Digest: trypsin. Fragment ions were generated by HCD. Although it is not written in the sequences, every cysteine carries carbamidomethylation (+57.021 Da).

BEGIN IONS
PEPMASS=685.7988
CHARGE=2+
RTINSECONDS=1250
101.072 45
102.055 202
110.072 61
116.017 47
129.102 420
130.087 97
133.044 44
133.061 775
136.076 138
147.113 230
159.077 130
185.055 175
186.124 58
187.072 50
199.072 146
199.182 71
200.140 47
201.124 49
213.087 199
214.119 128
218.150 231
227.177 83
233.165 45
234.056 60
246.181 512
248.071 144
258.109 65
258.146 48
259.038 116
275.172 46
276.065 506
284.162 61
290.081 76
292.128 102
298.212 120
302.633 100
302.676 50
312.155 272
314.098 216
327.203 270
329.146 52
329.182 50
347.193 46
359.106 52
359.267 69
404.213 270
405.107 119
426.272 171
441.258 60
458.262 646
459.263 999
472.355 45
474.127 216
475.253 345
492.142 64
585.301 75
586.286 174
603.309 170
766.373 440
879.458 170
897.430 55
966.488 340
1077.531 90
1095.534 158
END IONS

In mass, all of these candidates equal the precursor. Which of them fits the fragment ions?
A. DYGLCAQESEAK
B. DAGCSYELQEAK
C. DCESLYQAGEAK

Option C: DCESLYQAGEAK.

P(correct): 99%
Fragment ions: y1 (147.113), y2 (218.150), y3 (347.193), y4 (404.213), y5 (475.253), y6 (603.309), y7 (766.373), y8 (879.458), y9 (966.488), y10 (1095.534), b2 (276.065), b3 (405.107), b4 (492.142), y1-H2O (129.102), y1-NH3 (130.087), y2-H2O (200.140), y2-NH3 (201.124), y3-H2O (329.182), y6-H2O (585.301), y6-NH3 (586.286), y10-H2O (1077.531), b4-H2O (474.127), a2 (248.071), internal-AGE (258.109), internal-AGEA (329.146), Imm-Q (101.072), Imm-E (102.055), Imm-C(cam) (133.044), Imm-Y (136.076)